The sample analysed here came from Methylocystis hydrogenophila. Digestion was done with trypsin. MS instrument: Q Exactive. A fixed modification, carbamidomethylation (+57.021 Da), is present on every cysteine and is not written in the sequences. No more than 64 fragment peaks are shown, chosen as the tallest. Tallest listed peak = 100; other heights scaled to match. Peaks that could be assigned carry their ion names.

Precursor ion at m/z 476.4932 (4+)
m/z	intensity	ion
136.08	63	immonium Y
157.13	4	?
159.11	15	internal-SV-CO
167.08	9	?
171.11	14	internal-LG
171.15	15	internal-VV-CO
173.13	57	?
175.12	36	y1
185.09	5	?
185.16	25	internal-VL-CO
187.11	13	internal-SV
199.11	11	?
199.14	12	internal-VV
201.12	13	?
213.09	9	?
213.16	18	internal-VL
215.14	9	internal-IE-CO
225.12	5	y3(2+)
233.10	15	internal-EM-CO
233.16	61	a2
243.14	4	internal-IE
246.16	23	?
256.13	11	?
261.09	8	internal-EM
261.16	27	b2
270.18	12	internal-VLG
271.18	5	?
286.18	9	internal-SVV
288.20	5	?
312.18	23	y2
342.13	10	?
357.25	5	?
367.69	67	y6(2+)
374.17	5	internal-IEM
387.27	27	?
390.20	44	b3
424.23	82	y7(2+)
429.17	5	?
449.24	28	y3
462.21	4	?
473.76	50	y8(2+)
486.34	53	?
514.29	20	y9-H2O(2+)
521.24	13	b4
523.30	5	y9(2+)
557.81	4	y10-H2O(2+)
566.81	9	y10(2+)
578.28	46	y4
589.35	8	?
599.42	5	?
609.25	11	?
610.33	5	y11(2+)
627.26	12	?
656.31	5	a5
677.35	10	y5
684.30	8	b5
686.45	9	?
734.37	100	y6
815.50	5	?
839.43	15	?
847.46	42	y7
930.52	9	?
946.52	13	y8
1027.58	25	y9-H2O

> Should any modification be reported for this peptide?
No.

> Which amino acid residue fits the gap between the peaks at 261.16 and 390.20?
Difference 129.04, in line with glutamate (E) (residue mass 129.04).

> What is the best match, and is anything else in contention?
FIEMYSSVVLGVEHHR
Certainty: 0.99

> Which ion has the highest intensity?
At m/z 734.37: y6, corresponding to the last 6 residues (GVEHHR), charge 1+.

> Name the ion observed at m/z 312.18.
m/z 312.18 corresponds to y2, i.e. the last 2 residues (HR), charge 1+.